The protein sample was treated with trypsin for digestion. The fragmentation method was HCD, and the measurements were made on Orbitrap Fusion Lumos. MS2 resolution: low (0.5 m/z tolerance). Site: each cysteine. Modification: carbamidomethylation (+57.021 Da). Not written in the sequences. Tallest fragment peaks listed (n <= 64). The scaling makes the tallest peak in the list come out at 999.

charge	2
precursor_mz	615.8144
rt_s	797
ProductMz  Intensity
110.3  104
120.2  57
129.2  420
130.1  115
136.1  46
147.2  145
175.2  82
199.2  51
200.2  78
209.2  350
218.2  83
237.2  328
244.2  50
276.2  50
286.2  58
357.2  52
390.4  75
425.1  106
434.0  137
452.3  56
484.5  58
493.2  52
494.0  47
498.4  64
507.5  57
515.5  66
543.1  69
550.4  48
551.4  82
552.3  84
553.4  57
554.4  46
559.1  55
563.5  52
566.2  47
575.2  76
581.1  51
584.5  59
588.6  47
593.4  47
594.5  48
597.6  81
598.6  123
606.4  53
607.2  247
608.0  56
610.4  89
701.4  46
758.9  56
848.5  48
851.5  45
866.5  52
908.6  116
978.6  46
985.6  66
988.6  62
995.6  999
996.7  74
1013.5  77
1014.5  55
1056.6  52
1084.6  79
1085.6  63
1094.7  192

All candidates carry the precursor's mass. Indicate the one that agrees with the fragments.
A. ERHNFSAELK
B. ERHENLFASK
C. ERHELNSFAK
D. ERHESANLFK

ERHELNSFAK, choice C. Ion types: b and y; matched: 5 for A, 8 for B, 14 for C and 6 for D.

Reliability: high
Annotation:
110.3 → Imm-H
120.2 → Imm-F
129.2 → y1-H2O
147.2 → y1
200.2 → y2-H2O
218.2 → y2
286.2 → b2
434.0 → b7 2+
452.3 → y4
551.4 → y9 2+
552.3 → b4
848.5 → b7-H2O
866.5 → b7
985.6 → a8
995.6 → b8-H2O
996.7 → b8-H2O isotope
1013.5 → b8
1014.5 → b8 isotope
1056.6 → a9